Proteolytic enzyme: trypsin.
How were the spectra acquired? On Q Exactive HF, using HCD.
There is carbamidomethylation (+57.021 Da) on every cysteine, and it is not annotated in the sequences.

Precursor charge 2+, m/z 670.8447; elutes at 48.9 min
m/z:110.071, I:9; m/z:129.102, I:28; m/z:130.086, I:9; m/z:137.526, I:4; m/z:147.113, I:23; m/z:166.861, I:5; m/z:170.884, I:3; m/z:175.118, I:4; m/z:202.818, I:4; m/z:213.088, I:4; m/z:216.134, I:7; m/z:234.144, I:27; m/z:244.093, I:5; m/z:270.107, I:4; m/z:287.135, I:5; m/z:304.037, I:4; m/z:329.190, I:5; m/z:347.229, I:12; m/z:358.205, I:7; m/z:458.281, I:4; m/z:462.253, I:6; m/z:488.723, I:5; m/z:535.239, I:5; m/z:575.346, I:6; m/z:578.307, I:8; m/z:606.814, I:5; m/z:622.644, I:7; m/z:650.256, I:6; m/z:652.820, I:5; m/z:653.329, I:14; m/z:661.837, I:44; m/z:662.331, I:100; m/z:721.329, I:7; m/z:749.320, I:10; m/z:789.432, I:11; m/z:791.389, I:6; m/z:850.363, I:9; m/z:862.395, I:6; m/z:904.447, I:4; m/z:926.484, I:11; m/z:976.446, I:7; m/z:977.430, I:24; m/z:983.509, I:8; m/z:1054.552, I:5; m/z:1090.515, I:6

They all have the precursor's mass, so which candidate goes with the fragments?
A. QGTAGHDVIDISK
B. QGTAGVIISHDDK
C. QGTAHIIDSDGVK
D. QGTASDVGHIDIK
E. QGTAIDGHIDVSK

QGTAGHDVIDISK (A). b and y ions matched: 12 for A, 7 for B, 6 for C, 6 for D and 7 for E.

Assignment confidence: 99%
Fragment annotation: 110.07 [imm. H], 129.10 [y1-H2O], 130.09 [y1-NH3], 147.11 [y1], 216.13 [y2-H2O], 234.14 [y2], 270.11 [b3-NH3], 287.14 [b3], 329.19 [y6-NH3++], 347.23 [y3], 462.25 [y4], 488.72 [b10-H2O++], 575.35 [y5], 578.31 [y11++], 606.81 [y12++], 650.26 [b7-NH3], 661.84 [p-H2O++], 662.33 [p-NH3++], 749.32 [b8-NH3], 789.43 [y7], 862.40 [b9-NH3], 926.48 [y8], 976.45 [b10-H2O], 977.43 [b10-NH3], 983.51 [y9], 1054.55 [y10], 1090.52 [b11-NH3]